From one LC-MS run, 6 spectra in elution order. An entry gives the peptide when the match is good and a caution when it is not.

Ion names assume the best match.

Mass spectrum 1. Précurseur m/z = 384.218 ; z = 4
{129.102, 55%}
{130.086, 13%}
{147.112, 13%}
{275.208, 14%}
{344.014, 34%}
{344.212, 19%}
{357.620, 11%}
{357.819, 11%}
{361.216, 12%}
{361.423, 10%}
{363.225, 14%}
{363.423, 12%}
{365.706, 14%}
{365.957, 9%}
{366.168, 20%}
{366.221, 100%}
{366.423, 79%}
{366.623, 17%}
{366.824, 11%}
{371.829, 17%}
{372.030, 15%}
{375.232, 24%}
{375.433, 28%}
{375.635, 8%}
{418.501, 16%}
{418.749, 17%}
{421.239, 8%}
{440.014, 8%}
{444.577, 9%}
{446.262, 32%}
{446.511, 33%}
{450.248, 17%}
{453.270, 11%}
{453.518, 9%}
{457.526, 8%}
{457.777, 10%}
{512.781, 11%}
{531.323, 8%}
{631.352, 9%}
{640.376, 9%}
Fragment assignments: 129.102 (y1-H2O); 130.086 (y1-NH3); 147.112 (y1); 275.208 (y2); 421.239 (y9 3+); 631.352 (y9 2+); 640.376 (y5)
Best match: KSGK[+114.0429]EHIDHIKK, more likely than not; K[+114.0429]SGKEHIDHIKK, less likely
The peaks do not settle the modification site.
Protein: Caveolae-associated protein 4 (Cavin4, A2AMM0)
Location: 188-199

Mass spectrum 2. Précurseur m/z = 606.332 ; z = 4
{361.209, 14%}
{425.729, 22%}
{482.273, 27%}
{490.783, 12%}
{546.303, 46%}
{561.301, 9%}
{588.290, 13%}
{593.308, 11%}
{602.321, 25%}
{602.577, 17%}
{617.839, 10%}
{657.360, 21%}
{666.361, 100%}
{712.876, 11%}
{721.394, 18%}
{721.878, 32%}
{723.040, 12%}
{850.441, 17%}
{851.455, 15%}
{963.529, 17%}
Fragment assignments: 361.209 (b7 2+); 425.729 (b8 2+); 482.273 (b9 2+); 546.303 (b10 2+); 561.301 (y9 2+); 617.839 (y10 2+); 657.360 (y11-H2O 2+); 666.361 (y11 2+); 721.394 (y12-H2O 2+); 721.878 (y12-NH3 2+); 850.441 (b8); 851.455 (y14 2+); 963.529 (b9)
Best match: KKGQHAAEIQPLAQSHATK[+114.0429]HK, more likely than not; KKGQHAAEIQPLAQSHATKHK[+114.0429], less likely
The peaks do not settle the modification site.
Protein: Myoglobin (Mb, P04247)
Location: 79-99

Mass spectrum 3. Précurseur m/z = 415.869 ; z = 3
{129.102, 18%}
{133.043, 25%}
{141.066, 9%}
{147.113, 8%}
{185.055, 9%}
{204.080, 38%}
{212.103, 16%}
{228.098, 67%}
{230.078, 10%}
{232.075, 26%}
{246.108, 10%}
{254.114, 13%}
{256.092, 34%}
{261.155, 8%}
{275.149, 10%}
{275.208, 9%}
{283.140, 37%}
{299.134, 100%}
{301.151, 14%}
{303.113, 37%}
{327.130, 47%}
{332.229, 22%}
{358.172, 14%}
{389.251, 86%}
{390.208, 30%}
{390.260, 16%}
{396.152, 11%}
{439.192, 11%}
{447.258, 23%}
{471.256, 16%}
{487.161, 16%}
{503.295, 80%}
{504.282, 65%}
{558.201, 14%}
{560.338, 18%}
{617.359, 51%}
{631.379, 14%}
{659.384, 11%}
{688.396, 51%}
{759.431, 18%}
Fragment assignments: 129.102 (y1-H2O); 133.043 (imm C(cam)); 147.113 (y1); 275.208 (y2); 299.134 (a2); 327.130 (b2)
Best match: YYGC[+57.0215]IQGEKK, highly likely
Mods: carbamidomethylation on C4
Share of listed intensity explained: 19%
Protein: Keratin-like protein KRT222 (Krt222, Q8CCX5)
Location: 150-159

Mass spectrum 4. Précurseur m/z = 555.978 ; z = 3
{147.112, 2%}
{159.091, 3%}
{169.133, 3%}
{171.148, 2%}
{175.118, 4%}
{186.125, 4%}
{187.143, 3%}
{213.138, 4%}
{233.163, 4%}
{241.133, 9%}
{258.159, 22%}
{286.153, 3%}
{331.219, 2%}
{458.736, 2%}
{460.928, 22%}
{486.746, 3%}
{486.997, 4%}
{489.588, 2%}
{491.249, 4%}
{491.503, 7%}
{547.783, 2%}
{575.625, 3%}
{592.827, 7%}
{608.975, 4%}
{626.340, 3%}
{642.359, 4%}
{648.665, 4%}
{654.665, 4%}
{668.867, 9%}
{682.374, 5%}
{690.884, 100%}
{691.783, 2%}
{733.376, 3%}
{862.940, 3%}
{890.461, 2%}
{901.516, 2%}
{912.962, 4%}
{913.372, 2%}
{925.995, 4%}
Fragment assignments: 159.091 (imm W); 175.118 (y1); 258.159 (a2); 286.153 (b2); 331.219 (y2); 460.928 (y11 3+); 592.827 (y9 2+); 642.359 (y10 2+); 682.374 (y11-NH3 2+); 690.884 (y11 2+)
Best match: WVPVNK[+114.0429]SAIPERR, highly likely
Mods: a diglycine remnant of ubiquitin on K6
Share of listed intensity explained: 62%
Protein: Titin (Ttn, A2ASS6)
Location: 20231-20243

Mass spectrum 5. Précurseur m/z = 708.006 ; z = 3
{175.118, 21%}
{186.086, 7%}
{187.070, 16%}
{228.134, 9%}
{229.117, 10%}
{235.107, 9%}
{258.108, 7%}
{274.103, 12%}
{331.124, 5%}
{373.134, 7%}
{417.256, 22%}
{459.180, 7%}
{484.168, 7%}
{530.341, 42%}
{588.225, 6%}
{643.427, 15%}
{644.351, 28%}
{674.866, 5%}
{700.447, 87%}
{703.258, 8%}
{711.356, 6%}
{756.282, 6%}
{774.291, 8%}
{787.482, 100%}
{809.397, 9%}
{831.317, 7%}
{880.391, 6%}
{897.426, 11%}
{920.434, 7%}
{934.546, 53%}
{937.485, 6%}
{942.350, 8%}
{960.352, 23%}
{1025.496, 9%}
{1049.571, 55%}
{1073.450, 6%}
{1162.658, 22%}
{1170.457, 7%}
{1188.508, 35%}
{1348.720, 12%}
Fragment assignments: 175.118 (y1); 186.086 (GQ internal); 187.070 (GE internal); 229.117 (LD internal); 235.107 (FS internal); 258.108 (QE internal); 274.103 (b3); 331.124 (b4); 373.134 (QED internal); 417.256 (y2); 459.180 (b5); 530.341 (y3); 588.225 (b6); 643.427 (y4); 674.866 (y11 2+); 700.447 (y5); 703.258 (b7); 756.282 (b8-H2O); 774.291 (b8); 787.482 (y6); 831.317 (b9); 934.546 (y7); 942.350 (b10-H2O); 960.352 (b10); 1049.571 (y8); 1073.450 (b11); 1162.658 (y9); 1170.457 (b12-H2O); 1348.720 (y11)
Best match: SGEGQEDAGELDFSGLLK[+114.0429]R, almost certain
Mods: a diglycine remnant of ubiquitin on K18
Share of listed intensity explained: 82%
Protein: Myosin-binding protein C, slow-type (Mybpc1, A0A571BEN1)
Location: 165-183

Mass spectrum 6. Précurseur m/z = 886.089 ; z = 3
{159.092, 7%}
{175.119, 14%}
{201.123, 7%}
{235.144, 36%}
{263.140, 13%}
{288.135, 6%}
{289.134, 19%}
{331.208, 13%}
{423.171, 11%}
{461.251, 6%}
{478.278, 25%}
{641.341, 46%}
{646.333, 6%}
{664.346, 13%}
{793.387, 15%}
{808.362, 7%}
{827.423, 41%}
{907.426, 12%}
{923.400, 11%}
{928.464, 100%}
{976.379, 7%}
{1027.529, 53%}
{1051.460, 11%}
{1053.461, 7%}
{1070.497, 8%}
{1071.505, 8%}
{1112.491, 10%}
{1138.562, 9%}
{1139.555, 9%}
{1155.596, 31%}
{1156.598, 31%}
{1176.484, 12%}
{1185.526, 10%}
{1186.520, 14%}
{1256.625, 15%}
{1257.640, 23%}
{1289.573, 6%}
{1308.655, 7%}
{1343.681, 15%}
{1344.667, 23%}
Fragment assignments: 159.092 (imm W); 175.119 (y1); 201.123 (VT internal); 235.144 (a2); 263.140 (b2); 288.135 (TW internal); 289.134 (C[+57.0215]K internal); 331.208 (y3); 423.171 (b3); 461.251 (y4-NH3); 478.278 (y4); 641.341 (y5); 646.333 (b5-H2O); 664.346 (b5); 793.387 (b6); 827.423 (y6); 907.426 (b7); 928.464 (y7); 1027.529 (y8); 1053.461 (b8-NH3); 1070.497 (b8); 1071.505 (b8 isotope); 1138.562 (y9-NH3); 1155.596 (y9); 1156.598 (y9 isotope); 1185.526 (b9); 1186.520 (b9 isotope); 1256.625 (y10); 1343.681 (y11)
Best match: YVC[+57.0215]KIENYDQSTQVTWYFGVR, almost certain
Mods: carbamidomethylation on C3
Share of listed intensity explained: 82%
Protein: Titin (Ttn, A2ASS6)
Location: 33376-33396

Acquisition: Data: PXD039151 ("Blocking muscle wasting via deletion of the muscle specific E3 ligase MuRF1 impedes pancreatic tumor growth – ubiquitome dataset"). The biological material was derived from Mus musculus. Sample conditions: material: tibialis anterior muscle (pooled); extract: diGly (K-ε-GG) ubiquitin remnant peptide enrichment. Digestion protease: trypsin. MS2 spectra: HCD, acquired on Orbitrap Fusion Lumos.